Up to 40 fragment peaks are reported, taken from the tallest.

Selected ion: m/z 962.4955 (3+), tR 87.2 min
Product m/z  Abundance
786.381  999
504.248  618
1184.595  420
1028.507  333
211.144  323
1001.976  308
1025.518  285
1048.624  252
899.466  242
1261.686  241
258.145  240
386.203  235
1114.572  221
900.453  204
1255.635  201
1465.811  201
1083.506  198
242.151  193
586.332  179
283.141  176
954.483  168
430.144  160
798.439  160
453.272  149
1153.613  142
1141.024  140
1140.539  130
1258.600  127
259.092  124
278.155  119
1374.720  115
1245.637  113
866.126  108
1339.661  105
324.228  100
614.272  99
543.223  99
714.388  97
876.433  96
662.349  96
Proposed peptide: SGIQPSTTTQLFLQQAGVELPGQPEMK, strong, 90%
Modified residues: none | Precursor error: +0.2 ppm | Bonds covered: 11 of 26 | Measured neutral mass: 2884.465 Da | Order taken from the database: S1-I3, P5-L11, F12-L13, G17-V18, P21-Q23, P24-E25, M26-K27
Explained peaks: 211.14 (int LP); 242.15 (int IQ); 258.15 (b3); 278.16 (y2); 283.14 (int PGQ); 386.20 (b4); 504.25 (y4); 786.38 (y7); 899.47 (y8); 1028.51 (y9); 1114.57 (b11); 1184.60 (y11); 1255.64 (y12); 1374.72 (b13)

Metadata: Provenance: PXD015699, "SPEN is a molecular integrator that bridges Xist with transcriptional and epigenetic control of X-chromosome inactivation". Derived from Mus musculus. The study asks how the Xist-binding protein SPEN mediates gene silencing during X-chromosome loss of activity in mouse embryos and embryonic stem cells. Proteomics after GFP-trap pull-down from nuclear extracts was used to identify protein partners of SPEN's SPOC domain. Recorded for this sample: material: nuclear extract; extract: GFP-trap immunoprecipitate. Proteolytic enzyme: trypsin. The instrument in this experiment was Q Exactive HF-X; ions were fragmented by HCD.